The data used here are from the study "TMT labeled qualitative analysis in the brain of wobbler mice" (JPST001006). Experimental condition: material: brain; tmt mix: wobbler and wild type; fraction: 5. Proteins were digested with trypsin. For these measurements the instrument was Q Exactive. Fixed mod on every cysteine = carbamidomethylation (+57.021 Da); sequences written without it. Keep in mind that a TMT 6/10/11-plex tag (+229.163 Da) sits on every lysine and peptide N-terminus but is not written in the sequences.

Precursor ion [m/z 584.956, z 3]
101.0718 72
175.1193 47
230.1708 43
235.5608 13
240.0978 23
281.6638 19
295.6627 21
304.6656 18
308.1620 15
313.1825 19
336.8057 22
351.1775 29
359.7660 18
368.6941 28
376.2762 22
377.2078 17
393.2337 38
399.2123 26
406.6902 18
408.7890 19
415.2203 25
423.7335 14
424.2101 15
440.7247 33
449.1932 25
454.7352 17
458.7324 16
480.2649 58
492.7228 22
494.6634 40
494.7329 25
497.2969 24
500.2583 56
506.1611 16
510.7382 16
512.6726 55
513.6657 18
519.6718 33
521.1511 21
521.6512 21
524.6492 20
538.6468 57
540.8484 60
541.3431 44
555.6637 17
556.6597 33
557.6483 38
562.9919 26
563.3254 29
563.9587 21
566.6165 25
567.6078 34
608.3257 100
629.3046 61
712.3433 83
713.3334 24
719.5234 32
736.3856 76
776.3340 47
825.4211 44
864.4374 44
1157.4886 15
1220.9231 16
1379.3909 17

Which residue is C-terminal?
Arginine, symbol R.

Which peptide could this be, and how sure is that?
* YSQQQLM[Oxidation]ETSHR | confident

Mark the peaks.
immonium Q at 101.0718; y1 at 175.1193; whole tag at 230.1708; b1 at 393.2337; y3 at 399.2123; b2 at 480.2649; y4 at 500.2583; b3 at 608.3257; y5 at 629.3046; y6-CH4SO at 712.3433; b4 at 736.3856; y6 at 776.3340; y7-CH4SO at 825.4211; b5 at 864.4374

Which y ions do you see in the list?
y1, y3, y4, y5 and y6.